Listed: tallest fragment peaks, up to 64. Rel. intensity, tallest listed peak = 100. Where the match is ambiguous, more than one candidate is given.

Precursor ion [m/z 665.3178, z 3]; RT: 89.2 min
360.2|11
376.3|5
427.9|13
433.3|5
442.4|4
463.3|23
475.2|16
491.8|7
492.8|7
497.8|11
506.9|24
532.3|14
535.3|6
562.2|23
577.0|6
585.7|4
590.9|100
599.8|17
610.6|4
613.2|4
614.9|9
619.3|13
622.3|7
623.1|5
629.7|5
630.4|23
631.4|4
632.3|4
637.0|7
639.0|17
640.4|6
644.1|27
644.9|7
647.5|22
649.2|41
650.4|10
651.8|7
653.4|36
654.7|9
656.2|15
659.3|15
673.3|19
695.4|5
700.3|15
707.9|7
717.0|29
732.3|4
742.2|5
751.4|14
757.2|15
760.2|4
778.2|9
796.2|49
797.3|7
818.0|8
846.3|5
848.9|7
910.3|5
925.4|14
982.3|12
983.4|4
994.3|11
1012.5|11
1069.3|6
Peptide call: [+229.1629]-AC[+57.0215]APAGPASWFSSDGQR
Assignment confidence: 0.99
PTMs: a TMT 6/10/11-plex tag on the N-terminus and carbamidomethylation on C2
Chemical formula: C83[13C]4H129N24[15N]O27S
Share of listed intensity explained: 64%
Bonds covered: 12 of 16
Protein: RUN domain-containing protein 3A (Rundc3a, O08576)
Residues: 75-91
Organism: Mus musculus
Observed mass: 1992.932 Da
Peak identities:
360.2	y3
427.9	b7^2+
433.3	a2
463.3	b8^2+
475.2	y4
491.8	y8^2+
497.8	b9-H2O^2+
506.9	b9^2+
532.3	b3
535.3	y9^2+
562.2	y5
590.9	b10-H2O^2+
599.8	b10^2+
619.3	y11^2+
632.3	y6-NH3
649.2	y6
659.3	precursor-H2O^3+
673.3	b11^2+
700.3	b5
717.0	b12^2+
751.4	b13-H2O^2+
757.2	b6
796.2	y7
797.3	y7 13C
818.0	b14^2+
846.3	b15^2+
925.4	b8
982.3	y8
983.4	y8 13C
1012.5	b9
1069.3	y9

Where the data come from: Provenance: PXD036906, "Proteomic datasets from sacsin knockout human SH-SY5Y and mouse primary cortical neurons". The sample was sourced from Mus musculus. The proteins underwent trypsin digestion. Method used for fragmentation: CID. Expect fragment mass errors of up to 0.5 m/z.